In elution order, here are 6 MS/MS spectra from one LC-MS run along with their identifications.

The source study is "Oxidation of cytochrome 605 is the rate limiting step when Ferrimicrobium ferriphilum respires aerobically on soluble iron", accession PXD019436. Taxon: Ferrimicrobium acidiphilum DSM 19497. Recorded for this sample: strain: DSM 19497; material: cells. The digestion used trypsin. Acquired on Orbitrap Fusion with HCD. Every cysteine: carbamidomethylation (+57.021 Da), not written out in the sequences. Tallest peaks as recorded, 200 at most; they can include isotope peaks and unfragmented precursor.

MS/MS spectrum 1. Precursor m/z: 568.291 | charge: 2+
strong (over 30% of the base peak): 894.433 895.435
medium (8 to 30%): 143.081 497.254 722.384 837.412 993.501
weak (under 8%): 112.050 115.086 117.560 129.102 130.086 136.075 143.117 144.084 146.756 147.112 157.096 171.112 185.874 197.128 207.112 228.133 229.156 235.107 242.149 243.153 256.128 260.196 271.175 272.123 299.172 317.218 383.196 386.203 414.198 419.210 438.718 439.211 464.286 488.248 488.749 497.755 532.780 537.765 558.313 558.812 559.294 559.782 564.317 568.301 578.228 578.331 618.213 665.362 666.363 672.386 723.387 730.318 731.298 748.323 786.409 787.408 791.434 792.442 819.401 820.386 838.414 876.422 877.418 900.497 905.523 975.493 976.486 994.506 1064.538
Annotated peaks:
| m/z | ion |
|---|---|
| 115.09 | a2 |
| 129.10 | y1-H2O |
| 130.09 | y1-NH3 |
| 143.08 | b2 |
| 143.12 | int AV-CO |
| 144.08 | b2 M+1 |
| 147.11 | y1 |
| 157.10 | int VG |
| 171.11 | int AV |
| 228.13 | int AVG |
| 242.15 | b3 |
| 243.15 | b3 M+1 |
| 260.20 | y2 |
| 271.18 | a4 |
| 272.12 | int VGD |
| 299.17 | b4 |
| 317.22 | y3 |
| 386.20 | a5 |
| 414.20 | b5 |
| 419.21 | y8++ |
| 438.72 | y9-H2O++ |
| 439.21 | y9-NH3++ |
| 464.29 | y4 |
| 488.25 | y10-H2O++ |
| 488.75 | y10-H2O++ M+1 |
| 497.25 | y10++ |
| 497.76 | y10++ M+1 |
| 559.78 | precursor-NH3++ |
| 578.33 | y5 |
| 665.36 | y6 |
| 666.36 | y6 M+1 |
| 722.38 | y7 |
| 723.39 | y7 M+1 |
| 819.40 | y8-H2O |
| 820.39 | y8-NH3 |
| 837.41 | y8 |
| 838.41 | y8 M+1 |
| 876.42 | y9-H2O |
| 877.42 | y9-H2O M+1 |
| 894.43 | y9 |
| 895.44 | y9 M+1 |
| 975.49 | y10-H2O |
| 993.50 | y10 |
| 994.51 | y10 M+1 |
| 1064.54 | y11 |
Peptide: AAVGDGSNFGLK
Confidence: confident
PTMs: none
Elemental formula: C49H78N14O17
Intensity explained: 90%
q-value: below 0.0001
Protein match: Glucose-1-phosphate thymidylyltransferase (rmlA, A0A0D8FY68)
Location: 62-73

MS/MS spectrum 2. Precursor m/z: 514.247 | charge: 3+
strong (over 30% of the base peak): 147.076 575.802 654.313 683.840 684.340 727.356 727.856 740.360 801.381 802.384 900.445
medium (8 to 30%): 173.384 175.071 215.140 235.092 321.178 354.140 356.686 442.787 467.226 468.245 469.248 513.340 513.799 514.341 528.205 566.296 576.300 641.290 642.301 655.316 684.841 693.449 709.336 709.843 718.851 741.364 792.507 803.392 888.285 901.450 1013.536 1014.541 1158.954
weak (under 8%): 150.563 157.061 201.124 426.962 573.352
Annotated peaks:
| m/z | ion |
|---|---|
| 147.08 | a2 |
| 157.06 | b2-H2O |
| 175.07 | b2 |
| 321.18 | y3 |
| 354.14 | int SEH |
| 467.23 | int SEHL |
| 468.25 | y4 |
| 469.25 | y4 M+1 |
| 528.21 | b5 |
| 575.80 | y10++ |
| 576.30 | y10++ M+1 |
| 641.29 | b6 |
| 654.31 | y6 |
| 655.32 | y6 M+1 |
| 683.84 | y12++ |
| 684.34 | y12++ M+1 |
| 684.84 | y12++ M+2 |
| 718.85 | y13-NH3++ |
| 727.36 | y13++ |
| 727.86 | y13++ M+1 |
| 740.36 | b7 |
| 741.36 | b7 M+1 |
| 801.38 | y7 |
| 802.38 | y7 M+1 |
| 803.39 | y7 M+2 |
| 900.45 | y8 |
| 901.45 | y8 M+1 |
| 1013.54 | y9 |
| 1014.54 | y9 M+1 |
Peptide: SSSEHLVFGEFSSK
Confidence: confident
PTMs: none
Elemental formula: C68H101N17O24
Intensity explained: 79%
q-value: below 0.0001
Protein match: Phosphoserine aminotransferase (serC, A0A0D8FYL1)
Location: 96-109

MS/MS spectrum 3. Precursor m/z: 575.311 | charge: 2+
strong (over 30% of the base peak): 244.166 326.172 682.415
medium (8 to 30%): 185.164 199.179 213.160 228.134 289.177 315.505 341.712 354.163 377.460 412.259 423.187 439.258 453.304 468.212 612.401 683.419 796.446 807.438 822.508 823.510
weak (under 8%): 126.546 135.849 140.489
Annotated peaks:
| m/z | ion |
|---|---|
| 228.13 | int LN |
| 244.17 | y2 |
| 326.17 | a3 |
| 341.71 | y6++ |
| 354.16 | b3 |
| 439.26 | int PDLL |
| 453.30 | y4-NH3 |
| 468.21 | b4 |
| 682.42 | y6 |
| 683.42 | y6 M+1 |
| 796.45 | y7 |
Peptide: (pyro)-QELNPDLLPK
Confidence: probable
PTMs: cyclisation to pyroglutamate on the N-terminus
Elemental formula: C52H84N12O17
Intensity explained: 62%
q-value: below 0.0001
Protein match: NAD-specific glutamate dehydrogenase (gdhB, A0A0D8FYP6)
Location: 483-492

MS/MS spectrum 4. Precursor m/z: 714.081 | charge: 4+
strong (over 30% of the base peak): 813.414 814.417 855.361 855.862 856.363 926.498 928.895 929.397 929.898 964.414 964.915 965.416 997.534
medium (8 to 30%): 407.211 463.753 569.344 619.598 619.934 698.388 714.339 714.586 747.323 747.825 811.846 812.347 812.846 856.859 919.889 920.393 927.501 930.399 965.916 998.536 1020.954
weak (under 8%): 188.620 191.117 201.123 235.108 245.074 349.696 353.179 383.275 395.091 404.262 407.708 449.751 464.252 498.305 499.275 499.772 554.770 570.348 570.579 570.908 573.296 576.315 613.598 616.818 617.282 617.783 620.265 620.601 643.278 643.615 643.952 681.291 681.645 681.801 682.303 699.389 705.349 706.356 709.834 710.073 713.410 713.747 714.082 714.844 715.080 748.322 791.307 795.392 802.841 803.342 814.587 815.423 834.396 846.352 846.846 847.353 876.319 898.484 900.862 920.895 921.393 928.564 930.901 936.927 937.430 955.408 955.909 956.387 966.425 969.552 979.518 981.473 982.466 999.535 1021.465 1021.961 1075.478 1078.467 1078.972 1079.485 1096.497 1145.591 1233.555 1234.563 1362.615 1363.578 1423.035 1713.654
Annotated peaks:
| m/z | ion |
|---|---|
| 235.11 | int FS |
| 349.70 | b6++ |
| 353.18 | y6++ |
| 383.28 | b3 |
| 404.26 | y3 |
| 407.21 | b7++ |
| 463.75 | b8++ |
| 464.25 | b8++ M+1 |
| 498.31 | b4 |
| 499.28 | b9++ |
| 499.77 | b9++ M+1 |
| 569.34 | b5 |
| 570.35 | b5 M+1 |
| 570.58 | y14+++ |
| 570.91 | y14+++ M+1 |
| 576.32 | y5 |
| 617.28 | y10++ |
| 617.78 | y10++ M+1 |
| 619.60 | y15+++ |
| 619.93 | y15+++ M+1 |
| 620.27 | y15+++ M+2 |
| 620.60 | y15+++ M+3 |
| 643.28 | y16+++ |
| 643.62 | y16+++ M+1 |
| 643.95 | y16+++ M+2 |
| 681.80 | y11++ |
| 682.30 | y11++ M+1 |
| 698.39 | b6 |
| 699.39 | b6 M+1 |
| 705.35 | y6 |
| 706.36 | y6 M+1 |
| 709.83 | precursor-NH3++++ |
| 714.08 | precursor++++ |
| 714.34 | precursor++++ M+1 |
| 714.59 | precursor++++ M+2 |
| 747.32 | y12++ |
| 747.83 | y12++ M+1 |
| 748.32 | y12++ M+2 |
| 795.39 | b7-H2O |
| 802.84 | y13-H2O++ |
| 803.34 | y13-H2O++ M+1 |
| 811.85 | y13++ |
| 812.35 | y13++ M+1 |
| 812.85 | y13++ M+2 |
| 813.41 | b7 |
| 814.42 | b7 M+1 |
| 815.42 | b7 M+2 |
| 834.40 | y7 |
| 846.35 | y14-H2O++ |
| 846.85 | y14-H2O++ M+1 |
| 847.35 | y14-H2O++ M+2 |
| 855.36 | y14++ |
| 855.86 | y14++ M+1 |
| 856.36 | y14++ M+2 |
| 856.86 | y14++ M+3 |
| 919.89 | y15-H2O++ |
| 920.39 | y15-H2O++ M+1 |
| 920.90 | y15-H2O++ M+2 |
| 921.39 | y15-H2O++ M+3 |
| 926.50 | b8 |
| 927.50 | b8 M+1 |
| 928.90 | y15++ |
| 929.40 | y15++ M+1 |
| 929.90 | y15++ M+2 |
| 930.40 | y15++ M+3 |
| 936.93 | b16++ |
| 937.43 | b16++ M+1 |
| 955.41 | y16-H2O++ |
| 955.91 | y16-H2O++ M+1 |
| 964.41 | y16++ |
| 964.92 | y16++ M+1 |
| 965.42 | y16++ M+2 |
| 965.92 | y16++ M+3 |
| 979.52 | b9-H2O |
| 981.47 | y8 |
| 997.53 | b9 |
| 998.54 | b9 M+1 |
| 999.54 | b9 M+2 |
| 1020.95 | y17++ |
| 1021.47 | y17++ M+1 |
| 1021.96 | y17++ M+2 |
| 1078.47 | y18++ |
| 1078.97 | y18++ M+1 |
| 1096.50 | y9 |
| 1233.56 | y10 |
| 1234.56 | y10 M+1 |
| 1362.62 | y11 |
Peptide: RLLDAEDLAFSEMEHDFEEGDRTK
Confidence: confident
PTMs: none
Elemental formula: C121H185N33O45S
Intensity explained: 94%
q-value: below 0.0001
Protein match: Uncharacterized protein (FEAC_18820, A0A0D8FSZ4)
Location: 16-39

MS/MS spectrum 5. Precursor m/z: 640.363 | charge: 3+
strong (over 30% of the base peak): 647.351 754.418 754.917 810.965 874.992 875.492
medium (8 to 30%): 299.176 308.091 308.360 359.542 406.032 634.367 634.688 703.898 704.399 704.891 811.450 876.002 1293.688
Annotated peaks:
| m/z | ion |
|---|---|
| 299.18 | b4 |
| 634.37 | precursor-H2O+++ |
| 634.69 | precursor-NH3+++ |
| 647.35 | y12++ |
| 703.90 | y13++ |
| 704.40 | y13++ M+1 |
| 754.42 | y14++ |
| 754.92 | y14++ M+1 |
| 810.97 | y15++ |
| 874.99 | y17++ |
| 875.49 | y17++ M+1 |
| 876.00 | y17++ M+2 |
| 1293.69 | y12 |
Peptide: GIGALTIGVVTRPFGFEGK
Confidence: probable
PTMs: none
Elemental formula: C89H143N23O24
Intensity explained: 84%
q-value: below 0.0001
Protein match: Cell division protein FtsZ (ftsZ, A0A0D8FTN2)
Location: 120-138

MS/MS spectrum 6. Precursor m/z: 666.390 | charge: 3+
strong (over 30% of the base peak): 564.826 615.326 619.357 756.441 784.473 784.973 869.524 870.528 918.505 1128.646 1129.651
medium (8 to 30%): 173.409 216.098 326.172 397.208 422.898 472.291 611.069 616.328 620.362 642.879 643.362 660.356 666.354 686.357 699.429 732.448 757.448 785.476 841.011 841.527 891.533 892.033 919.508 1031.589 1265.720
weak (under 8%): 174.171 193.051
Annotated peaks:
| m/z | ion |
|---|---|
| 216.10 | int TN |
| 326.17 | int PID |
| 397.21 | int PIDA |
| 472.29 | y4 |
| 564.83 | y10++ |
| 619.36 | y5 |
| 620.36 | y5 M+1 |
| 643.36 | b6 |
| 732.45 | y6 |
| 756.44 | b7 |
| 757.45 | b7 M+1 |
| 841.53 | a8 |
| 869.52 | b8 |
| 870.53 | b8 M+1 |
| 918.51 | y8 |
| 919.51 | y8 M+1 |
| 1031.59 | y9 |
| 1128.65 | y10 |
| 1129.65 | y10 M+1 |
| 1265.72 | b12 |
Peptide: RTNTIGIIPIDAIFSPIR
Confidence: probable
PTMs: none
Elemental formula: C91H153N25O25
Intensity explained: 64%
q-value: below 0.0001
Protein match: DNA-directed RNA polymerase subunit alpha (rpoA, A0A0D8FWV2)
Location: 155-172